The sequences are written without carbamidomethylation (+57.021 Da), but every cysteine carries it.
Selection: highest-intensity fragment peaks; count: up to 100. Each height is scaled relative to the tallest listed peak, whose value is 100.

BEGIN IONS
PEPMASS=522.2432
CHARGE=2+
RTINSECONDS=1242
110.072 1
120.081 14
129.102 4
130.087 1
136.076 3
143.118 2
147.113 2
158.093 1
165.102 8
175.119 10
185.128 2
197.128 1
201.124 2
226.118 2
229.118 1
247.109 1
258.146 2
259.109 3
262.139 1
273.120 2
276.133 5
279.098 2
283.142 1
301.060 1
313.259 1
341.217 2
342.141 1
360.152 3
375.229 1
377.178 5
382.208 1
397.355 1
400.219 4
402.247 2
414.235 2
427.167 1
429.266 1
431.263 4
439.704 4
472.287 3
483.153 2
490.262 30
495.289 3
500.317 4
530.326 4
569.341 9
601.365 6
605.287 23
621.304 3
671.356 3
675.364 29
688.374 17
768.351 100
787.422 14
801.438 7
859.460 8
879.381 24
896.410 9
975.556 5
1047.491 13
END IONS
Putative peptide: FQYDLSDR
Reliability: 99%
Formula: C46H66N12O16
Mass error: -0.1 ppm
Share of listed intensity explained: 57%
Bonds covered: 6 of 7
Source protein: Uncharacterized protein (CHLRE_09g416800v5, A8J525)
Location: 5-12
Species: Chlamydomonas reinhardtii
Neutral mass: 1042.472 Da
Peak assignments:
175.119  y1
377.178  y3
490.262  y4
605.287  y5
768.351  y6
896.410  y7
276.133  b2
158.093  y1-17
273.120  y2-17
360.152  y3-17
879.381  y7-17
439.704  y7-18^2+
259.109  b2-17
201.124  internal LS
229.118  internal DL
279.098  internal YD
120.081  Imm-F
136.076  Imm-Y

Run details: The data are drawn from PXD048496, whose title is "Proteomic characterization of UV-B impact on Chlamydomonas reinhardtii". Species of origin: Chlamydomonas reinhardtii. Conditions of this sample: material: cells, membrane-enriched pellet; treatment: UV-B; time: 16 h; medium: High Salt Medium. Proteolytic enzyme: trypsin. Data acquired on Q Exactive HF.